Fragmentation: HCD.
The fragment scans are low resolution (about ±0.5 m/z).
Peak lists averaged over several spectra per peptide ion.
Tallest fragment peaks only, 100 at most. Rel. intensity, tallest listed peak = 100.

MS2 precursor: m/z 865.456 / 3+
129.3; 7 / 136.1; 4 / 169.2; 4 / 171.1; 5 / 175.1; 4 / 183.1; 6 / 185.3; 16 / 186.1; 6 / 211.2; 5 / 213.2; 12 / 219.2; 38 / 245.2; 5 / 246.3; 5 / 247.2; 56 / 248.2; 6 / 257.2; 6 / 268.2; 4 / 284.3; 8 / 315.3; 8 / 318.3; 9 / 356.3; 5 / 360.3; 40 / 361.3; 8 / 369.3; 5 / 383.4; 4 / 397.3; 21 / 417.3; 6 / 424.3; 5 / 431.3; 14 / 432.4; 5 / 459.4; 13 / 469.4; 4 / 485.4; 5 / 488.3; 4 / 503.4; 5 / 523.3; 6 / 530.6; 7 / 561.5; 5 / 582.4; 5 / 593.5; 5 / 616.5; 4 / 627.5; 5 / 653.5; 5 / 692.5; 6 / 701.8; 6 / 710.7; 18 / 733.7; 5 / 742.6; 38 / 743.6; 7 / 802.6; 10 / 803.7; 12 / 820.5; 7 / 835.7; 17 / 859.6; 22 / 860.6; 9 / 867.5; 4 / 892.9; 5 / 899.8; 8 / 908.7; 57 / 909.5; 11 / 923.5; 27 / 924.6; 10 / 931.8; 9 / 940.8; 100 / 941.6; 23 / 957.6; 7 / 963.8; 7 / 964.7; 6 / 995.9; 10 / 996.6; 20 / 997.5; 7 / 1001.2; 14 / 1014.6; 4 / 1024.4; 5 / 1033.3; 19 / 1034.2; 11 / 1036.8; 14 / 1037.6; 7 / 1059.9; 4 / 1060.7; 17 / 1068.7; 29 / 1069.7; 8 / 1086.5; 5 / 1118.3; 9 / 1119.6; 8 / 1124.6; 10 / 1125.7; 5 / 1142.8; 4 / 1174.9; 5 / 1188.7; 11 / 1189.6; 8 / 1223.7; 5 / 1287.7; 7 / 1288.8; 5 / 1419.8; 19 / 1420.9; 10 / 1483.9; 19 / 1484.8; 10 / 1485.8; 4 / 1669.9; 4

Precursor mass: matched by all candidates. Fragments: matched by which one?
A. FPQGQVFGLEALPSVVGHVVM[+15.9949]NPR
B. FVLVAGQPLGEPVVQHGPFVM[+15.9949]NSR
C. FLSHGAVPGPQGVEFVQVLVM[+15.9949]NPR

B, FVLVAGQPLGEPVVQHGPFVM[+15.9949]NSR. The counts of b and y ions that match are 10 for A, 21 for B and 6 for C.

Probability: 0.99
Explained peaks: y1+ at 175.1; a2+ at 219.2; y2-NH3+ at 245.2; b2+ at 247.2; b3+ at 360.3; b3+ iso1 at 361.3; a4+ at 431.3; b4+ at 459.4; y4+ at 523.3; y13++ at 742.6; y15++ at 835.7; parent-H2O+++ at 859.6; y8+ at 923.5; y8+ iso1 at 924.6; y17++ at 940.8; y19++ at 1033.3; b20++ at 1036.8; y9+ at 1060.7; y20++ at 1068.7; y21++ at 1118.3; y22++ at 1174.9; y10+ at 1188.7; y10+ iso1 at 1189.6; y11+ at 1287.7; y11+ iso1 at 1288.8; y13+ at 1483.9; y13+ iso1 at 1484.8; y15+ at 1669.9